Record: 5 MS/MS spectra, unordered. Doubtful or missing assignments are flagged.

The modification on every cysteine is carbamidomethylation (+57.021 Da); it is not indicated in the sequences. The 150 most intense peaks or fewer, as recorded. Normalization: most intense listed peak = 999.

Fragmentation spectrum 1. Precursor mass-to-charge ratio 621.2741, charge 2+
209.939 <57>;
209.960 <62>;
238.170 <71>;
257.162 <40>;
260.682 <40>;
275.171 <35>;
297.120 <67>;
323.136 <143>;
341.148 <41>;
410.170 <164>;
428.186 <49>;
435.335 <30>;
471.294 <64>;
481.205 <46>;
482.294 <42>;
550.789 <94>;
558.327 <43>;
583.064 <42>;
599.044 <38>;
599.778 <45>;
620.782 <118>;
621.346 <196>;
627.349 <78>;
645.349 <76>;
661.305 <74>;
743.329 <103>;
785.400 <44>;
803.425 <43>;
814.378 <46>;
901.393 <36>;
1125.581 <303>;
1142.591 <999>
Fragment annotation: 275.17 -> y2 | 743.33 -> y6 | 814.38 -> y7 | 901.39 -> y8 | 341.15 -> b3 | 257.16 -> y2-H2O | 471.29 -> y4-H3PO4 | 558.33 -> y5-H3PO4 | 645.35 -> y6-H3PO4 | 803.43 -> y8-H3PO4 | 323.14 -> b3-H2O | 410.17 -> b4-H2O | 481.21 -> b5-H2O
Ranking: {"[Gln->pyro-Glu]-QTQSASST[Phospho]LQK": 0.70, "[Gln->pyro-Glu]-QTQSASS[Phospho]TLQK": 0.20}

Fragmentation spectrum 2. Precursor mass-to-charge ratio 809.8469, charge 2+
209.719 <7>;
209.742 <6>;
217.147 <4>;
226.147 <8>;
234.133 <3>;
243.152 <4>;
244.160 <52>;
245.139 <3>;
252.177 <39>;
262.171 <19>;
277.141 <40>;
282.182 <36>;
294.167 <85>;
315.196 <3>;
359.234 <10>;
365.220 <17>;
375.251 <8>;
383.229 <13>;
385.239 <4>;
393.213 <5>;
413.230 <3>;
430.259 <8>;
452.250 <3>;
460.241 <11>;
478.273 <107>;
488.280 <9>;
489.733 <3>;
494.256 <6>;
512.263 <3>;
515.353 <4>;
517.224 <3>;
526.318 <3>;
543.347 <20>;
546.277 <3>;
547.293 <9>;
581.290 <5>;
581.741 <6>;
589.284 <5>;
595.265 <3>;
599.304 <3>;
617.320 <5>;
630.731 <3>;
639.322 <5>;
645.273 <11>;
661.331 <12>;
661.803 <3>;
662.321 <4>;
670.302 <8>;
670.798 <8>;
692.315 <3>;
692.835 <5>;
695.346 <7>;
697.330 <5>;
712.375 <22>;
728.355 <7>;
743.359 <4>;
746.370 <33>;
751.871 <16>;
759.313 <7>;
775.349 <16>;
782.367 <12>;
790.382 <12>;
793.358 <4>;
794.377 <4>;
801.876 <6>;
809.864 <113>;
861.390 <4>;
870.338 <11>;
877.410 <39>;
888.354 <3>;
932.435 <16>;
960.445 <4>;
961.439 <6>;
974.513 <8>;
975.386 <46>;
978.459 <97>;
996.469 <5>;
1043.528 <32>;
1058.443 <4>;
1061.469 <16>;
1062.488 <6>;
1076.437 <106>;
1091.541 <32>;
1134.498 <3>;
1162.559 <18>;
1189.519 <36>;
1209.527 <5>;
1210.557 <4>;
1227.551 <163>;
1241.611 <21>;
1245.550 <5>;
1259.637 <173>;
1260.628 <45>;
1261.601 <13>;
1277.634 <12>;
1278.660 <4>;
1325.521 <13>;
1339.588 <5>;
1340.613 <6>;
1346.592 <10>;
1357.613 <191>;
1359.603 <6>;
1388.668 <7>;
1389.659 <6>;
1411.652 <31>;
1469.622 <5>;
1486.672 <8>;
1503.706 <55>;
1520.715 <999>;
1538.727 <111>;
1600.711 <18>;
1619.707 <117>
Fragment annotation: 359.23 -> y3 | 488.28 -> y4 | 617.32 -> y5 | 746.37 -> y6 | 861.39 -> y7 | 932.44 -> y8 | 1061.47 -> y9 | 1325.52 -> y11 | 294.17 -> b2 | 630.73 -> b10++ | 599.30 -> y5-H2O | 728.36 -> y6-H2O | 1227.55 -> y11-H3PO4 | 692.32 -> y12-H3PO4++ | 277.14 -> b2-NH3 | 460.24 -> b4-H3PO4 | 589.28 -> b5-H3PO4 | 775.35 -> b7-H3PO4 | 517.22 -> b9-H3PO4++ | 581.74 -> b10-H3PO4++ | 1346.59 -> b12-H3PO4
Ranking: {"HRPS[Phospho]EADEEELAR": 0.90}
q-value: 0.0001; Order taken from the database: H1-R2, P3-S4, L11-R13

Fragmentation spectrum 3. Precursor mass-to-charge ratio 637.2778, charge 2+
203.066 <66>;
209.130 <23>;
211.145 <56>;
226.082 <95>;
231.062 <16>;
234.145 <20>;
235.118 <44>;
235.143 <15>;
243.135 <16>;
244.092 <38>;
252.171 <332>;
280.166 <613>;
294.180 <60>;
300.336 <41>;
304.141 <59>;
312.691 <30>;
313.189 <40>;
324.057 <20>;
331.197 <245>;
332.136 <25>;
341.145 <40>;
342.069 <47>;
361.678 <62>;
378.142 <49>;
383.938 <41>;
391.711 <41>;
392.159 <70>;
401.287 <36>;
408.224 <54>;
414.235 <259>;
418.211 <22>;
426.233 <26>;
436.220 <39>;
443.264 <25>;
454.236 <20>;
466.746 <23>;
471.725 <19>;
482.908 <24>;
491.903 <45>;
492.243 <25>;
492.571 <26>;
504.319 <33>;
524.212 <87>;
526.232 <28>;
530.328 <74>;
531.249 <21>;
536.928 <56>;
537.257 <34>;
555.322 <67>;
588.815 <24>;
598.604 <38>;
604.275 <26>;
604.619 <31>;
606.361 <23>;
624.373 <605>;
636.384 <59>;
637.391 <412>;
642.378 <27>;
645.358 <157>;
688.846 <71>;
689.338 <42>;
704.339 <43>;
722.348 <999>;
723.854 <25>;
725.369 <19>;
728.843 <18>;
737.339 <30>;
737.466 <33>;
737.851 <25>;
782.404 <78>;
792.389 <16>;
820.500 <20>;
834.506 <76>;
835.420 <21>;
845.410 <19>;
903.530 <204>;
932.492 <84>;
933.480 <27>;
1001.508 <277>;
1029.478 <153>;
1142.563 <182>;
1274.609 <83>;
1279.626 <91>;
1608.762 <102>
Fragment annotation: 234.15 -> y2 | 331.20 -> y3 | 722.35 -> y6 | 361.68 -> y6++ | 932.49 -> y8 | 466.75 -> y8++ | 342.07 -> b3 | 313.19 -> y3-H2O | 414.24 -> y4-H3PO4 | 624.37 -> y6-H3PO4 | 704.34 -> y6-H2O | 312.69 -> y6-H3PO4++ | 834.51 -> y8-H3PO4 | 1001.51 -> y9-H3PO4 | 244.09 -> b3-H3PO4 | 324.06 -> b3-H2O | 341.15 -> b4-H3PO4 | 211.15 -> internal-PI | 378.14 -> internal-S[Phospho]PI | 392.16 -> internal-PLT[Phospho]
Ranking: {"SSS[Phospho]PIPLT[Phospho]PSK": 0.75, "SS[Phospho]SPIPLT[Phospho]PSK": 0.15, "S[Phospho]SSPIPLT[Phospho]PSK": 0.10}

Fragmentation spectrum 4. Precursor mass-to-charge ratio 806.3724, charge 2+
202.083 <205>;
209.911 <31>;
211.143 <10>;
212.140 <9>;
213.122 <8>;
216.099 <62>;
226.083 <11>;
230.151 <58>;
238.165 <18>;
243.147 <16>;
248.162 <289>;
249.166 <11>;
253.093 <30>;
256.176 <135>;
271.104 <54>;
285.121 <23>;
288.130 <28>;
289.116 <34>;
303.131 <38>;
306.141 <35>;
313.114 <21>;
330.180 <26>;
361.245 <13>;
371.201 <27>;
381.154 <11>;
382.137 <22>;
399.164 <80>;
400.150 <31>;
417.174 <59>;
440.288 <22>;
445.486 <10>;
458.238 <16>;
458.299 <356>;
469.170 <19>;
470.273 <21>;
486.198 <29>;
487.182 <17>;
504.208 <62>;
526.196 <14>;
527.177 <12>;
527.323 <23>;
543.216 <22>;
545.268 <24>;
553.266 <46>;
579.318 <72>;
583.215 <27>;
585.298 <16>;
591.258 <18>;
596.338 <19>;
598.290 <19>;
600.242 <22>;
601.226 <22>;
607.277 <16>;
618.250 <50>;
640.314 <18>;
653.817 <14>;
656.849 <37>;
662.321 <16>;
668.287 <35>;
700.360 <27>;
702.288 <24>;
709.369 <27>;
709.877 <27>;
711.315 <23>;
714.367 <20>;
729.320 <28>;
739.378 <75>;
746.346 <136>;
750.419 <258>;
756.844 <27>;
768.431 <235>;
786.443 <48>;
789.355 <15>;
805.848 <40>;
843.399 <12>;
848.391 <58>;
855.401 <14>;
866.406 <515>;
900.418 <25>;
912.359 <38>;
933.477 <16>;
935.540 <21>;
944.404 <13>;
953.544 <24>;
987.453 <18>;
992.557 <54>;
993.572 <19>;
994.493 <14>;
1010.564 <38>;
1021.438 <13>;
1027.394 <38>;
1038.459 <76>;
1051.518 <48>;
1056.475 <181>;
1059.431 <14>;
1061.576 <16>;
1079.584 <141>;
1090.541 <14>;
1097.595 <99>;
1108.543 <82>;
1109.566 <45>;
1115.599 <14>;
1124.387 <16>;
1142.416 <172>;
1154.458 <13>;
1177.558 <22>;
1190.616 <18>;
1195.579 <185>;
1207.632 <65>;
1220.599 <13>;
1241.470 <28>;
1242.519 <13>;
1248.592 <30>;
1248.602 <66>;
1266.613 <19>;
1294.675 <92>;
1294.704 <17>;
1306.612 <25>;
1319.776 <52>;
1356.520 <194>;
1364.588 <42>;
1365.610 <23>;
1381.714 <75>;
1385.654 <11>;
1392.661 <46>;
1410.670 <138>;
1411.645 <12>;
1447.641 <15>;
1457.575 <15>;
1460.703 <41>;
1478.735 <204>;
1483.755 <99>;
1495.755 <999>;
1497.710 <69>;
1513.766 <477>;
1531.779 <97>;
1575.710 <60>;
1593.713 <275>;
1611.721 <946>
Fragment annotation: 248.16 -> y2 | 361.25 -> y3 | 458.30 -> y4 | 866.41 -> y8 | 994.49 -> y9 | 1051.52 -> y10 | 1108.54 -> y11 | 1195.58 -> y12 | 598.29 -> y12++ | 662.32 -> y13++ | 1410.67 -> y14 | 1497.71 -> y15 | 202.08 -> b2 | 289.12 -> b3 | 417.17 -> b4 | 504.21 -> b5 | 618.25 -> b7 | 746.35 -> b8 | 843.40 -> b9 | 900.42 -> b10 | 987.45 -> b11 | 1154.46 -> b12 | 1364.59 -> b14 | 230.15 -> y2-H2O | 440.29 -> y4-H2O | 527.32 -> y5-H3PO4 | 768.43 -> y8-H3PO4 | 848.39 -> y8-H2O | 953.54 -> y10-H3PO4 | 1010.56 -> y11-H3PO4 | 1090.54 -> y11-H2O | 1097.60 -> y12-H3PO4 | 1177.56 -> y12-H2O | 1306.61 -> y13-NH3 | 1392.66 -> y14-H2O | 656.85 -> y14-H3PO4++ | 700.36 -> y15-H3PO4++ | 271.10 -> b3-H2O | 399.16 -> b4-H2O | 400.15 -> b4-NH3 | 486.20 -> b5-H2O | 487.18 -> b5-NH3 | 543.22 -> b6-H2O | 600.24 -> b7-H2O | 601.23 -> b7-NH3 | 729.32 -> b8-NH3 | 1056.48 -> b12-H3PO4 | 1266.61 -> b14-H3PO4 | 243.15 -> internal-GGK | 285.12 -> internal-SSQ-H2O | 303.13 -> internal-SSQ | 330.18 -> internal-SGGK | 249.17 -> y2 isotope
Ranking: {"NSSQSGGKPGSS[Phospho]PITK": 0.99}
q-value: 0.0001; Order taken from the database: T15-K16

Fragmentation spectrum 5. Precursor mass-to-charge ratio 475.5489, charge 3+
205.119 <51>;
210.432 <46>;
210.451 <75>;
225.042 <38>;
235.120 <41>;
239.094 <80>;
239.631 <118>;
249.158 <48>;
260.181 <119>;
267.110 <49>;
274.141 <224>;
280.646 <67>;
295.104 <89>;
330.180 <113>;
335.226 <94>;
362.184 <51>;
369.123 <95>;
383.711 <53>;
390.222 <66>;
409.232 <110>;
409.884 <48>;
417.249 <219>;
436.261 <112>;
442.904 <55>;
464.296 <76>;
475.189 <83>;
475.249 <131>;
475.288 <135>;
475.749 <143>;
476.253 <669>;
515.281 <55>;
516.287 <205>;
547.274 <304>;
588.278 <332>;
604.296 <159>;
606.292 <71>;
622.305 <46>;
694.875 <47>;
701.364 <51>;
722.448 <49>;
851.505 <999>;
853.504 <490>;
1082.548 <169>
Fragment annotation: 409.23 -> y3 | 205.12 -> y3++ | 606.29 -> b5 | 239.63 -> y4-H3PO4++ | 622.31 -> y6-H3PO4 | 588.28 -> b5-H2O
Ranking: {"EPHELVGSS[Phospho]PHR": 0.85, "EPHELVGS[Phospho]SPHR": 0.05}
Order taken from the database: E1-L5, V6-S9, P10-R12

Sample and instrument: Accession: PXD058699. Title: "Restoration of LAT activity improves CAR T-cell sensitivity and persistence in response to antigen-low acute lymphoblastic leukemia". The sample is from Homo sapiens. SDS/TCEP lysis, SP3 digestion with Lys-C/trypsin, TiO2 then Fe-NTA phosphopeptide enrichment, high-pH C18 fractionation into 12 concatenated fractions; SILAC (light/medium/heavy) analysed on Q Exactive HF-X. Proteins were subjected to digestion with trypsin. Spectra were acquired on Q Exactive HF-X. Fragments with a clear isotope pattern were recalculated as singly charged ions.